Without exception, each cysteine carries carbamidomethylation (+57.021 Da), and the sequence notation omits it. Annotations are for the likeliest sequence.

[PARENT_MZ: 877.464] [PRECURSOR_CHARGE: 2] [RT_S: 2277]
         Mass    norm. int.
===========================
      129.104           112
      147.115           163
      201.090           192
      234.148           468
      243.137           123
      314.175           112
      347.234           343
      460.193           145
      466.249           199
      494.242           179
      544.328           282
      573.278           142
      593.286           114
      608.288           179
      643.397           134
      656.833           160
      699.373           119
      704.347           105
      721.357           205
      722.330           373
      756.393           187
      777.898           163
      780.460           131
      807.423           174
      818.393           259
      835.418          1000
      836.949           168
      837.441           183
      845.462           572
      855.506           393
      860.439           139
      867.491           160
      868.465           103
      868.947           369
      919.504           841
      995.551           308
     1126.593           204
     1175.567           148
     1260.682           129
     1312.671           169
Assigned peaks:
y1-H2O+	129.104
y1+	147.115
y2+	234.148
b2+	243.137
y3+	347.234
internal PTM[Oxidation]N	460.193
a4+	466.249
b4+	494.242
internal PTM[Oxidation]NI	573.278
b5+	608.288
y12++	699.373
b12++	704.347
b6+	722.330
y13++	756.393
a7+	807.423
b7-NH3+	818.393
b7+	835.418
precursor-CH4SO++	845.462
y8-CH4SO+	855.506
precursor-NH3++	868.947
y8+	919.504
y11+	1260.682
Putative peptide: IENHNNIPTM[Oxidation]NILSK [0.99]
PTMs: oxidation on M10
Molecular formula: C74H124N22O25S
Calculated monoisotopic mass: 1752.8829 Da
Cleavages seen: 9 of 14
Organism: Carnobacterium divergens
Measured neutral mass: 1752.913 Da
Stretches of unproven order: I1-E2, P8-I12
Apparently also in the isolation window: AEIEGEMGASHVGLQAR (2+), giving b2+ 201.090, b3+ 314.175, y5+ 544.328, y6+ 643.397, y7+ 780.460, y8+ 867.491, y10+ 995.551, y11+ 1126.593

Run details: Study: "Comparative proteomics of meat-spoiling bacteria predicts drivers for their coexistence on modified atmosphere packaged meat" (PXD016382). Proteolysis: trypsin. Precursors were fragmented using HCD; instrument: Q Exactive HF-X.